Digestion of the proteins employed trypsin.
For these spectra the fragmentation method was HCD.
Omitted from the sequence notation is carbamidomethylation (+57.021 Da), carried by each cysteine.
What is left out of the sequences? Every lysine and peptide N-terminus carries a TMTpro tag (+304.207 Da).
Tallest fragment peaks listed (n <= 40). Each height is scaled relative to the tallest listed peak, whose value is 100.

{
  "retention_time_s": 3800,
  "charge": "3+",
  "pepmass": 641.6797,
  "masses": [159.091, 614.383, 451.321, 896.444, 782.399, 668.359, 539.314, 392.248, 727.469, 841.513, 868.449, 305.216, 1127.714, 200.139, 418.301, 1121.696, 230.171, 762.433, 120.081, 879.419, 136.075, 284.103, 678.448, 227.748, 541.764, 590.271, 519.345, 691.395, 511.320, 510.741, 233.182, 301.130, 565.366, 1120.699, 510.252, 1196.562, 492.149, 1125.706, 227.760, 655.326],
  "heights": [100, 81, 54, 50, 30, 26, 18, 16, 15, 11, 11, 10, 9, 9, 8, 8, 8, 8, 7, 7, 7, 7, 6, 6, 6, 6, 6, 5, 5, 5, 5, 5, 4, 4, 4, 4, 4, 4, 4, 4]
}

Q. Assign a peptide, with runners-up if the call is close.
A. SFENNWNIYK
Posterior probability: 99%

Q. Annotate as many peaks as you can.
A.
mz,ion
120.081,imm F
136.075,imm Y
159.091,imm W
301.130,int NW
305.216,intact tag
392.248,b1
451.321,y1
511.320,a2
539.314,b2
614.383,y2
668.359,b3
727.469,y3
782.399,b4
841.513,y4
868.449,a5
879.419,b5-NH3
896.444,b5
1196.562,b7

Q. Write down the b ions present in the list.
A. b1, b2, b3, b4, b5 and b7.

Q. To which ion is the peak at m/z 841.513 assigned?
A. mz=841.513; ion=y4; description=the last 4 residues (NIYK), charge 1+